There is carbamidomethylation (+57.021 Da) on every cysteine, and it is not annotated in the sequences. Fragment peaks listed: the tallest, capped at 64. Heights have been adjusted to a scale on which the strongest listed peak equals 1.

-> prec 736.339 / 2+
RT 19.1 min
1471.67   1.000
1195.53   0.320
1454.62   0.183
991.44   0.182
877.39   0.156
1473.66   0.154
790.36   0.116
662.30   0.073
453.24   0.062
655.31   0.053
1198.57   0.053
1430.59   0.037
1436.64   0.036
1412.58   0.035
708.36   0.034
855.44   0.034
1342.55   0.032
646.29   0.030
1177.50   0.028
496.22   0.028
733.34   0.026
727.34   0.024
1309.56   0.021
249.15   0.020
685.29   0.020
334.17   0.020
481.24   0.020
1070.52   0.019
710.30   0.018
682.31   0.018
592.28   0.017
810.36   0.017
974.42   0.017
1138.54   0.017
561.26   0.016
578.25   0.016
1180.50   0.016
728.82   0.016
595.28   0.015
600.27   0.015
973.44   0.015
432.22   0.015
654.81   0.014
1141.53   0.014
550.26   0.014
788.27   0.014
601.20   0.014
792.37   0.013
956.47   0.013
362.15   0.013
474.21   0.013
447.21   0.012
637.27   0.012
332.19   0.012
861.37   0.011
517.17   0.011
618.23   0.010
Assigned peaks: [(332.19, "y3 +QGK"), (447.21, "y4 +D"), (561.26, "y5 +N"), (662.30, "y6 +T"), (733.34, "y7 +A"), (790.36, "y8 +G"), (877.39, "y9 +S"), (991.44, "y10 +N"), (496.22, "y10++"), (1195.53, "y12 +GF"), (654.81, "y13++ +L"), (334.17, "b3 +YLG"), (481.24, "b4 +F"), (595.28, "b5 +N"), (682.31, "b6 +S"), (810.36, "b8 +GA"), (973.44, "y10-H2O"), (974.42, "y10-NH3"), (1177.50, "y12-H2O"), (646.29, "y13-NH3++"), (578.25, "b5-NH3"), (792.37, "b8-H2O"), (249.15, "a2"), (453.24, "a4"), (727.34, "parent-H2O++"), (1471.67, "parent")]
What it could be:
1. YLGFNSGATNDQGK - 99%
Monoisotopic mass: 1470.6739 Da
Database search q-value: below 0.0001
Order not fixed by the main ion series: Q12-K14

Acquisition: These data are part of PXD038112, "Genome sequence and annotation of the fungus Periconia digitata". Sample from Periconia digitata. Conditions of this sample: strain: Y3 (CNCM I-4278); material: mycelium. The proteins underwent trypsin digestion. Instrument of acquisition: timsTOF Pro.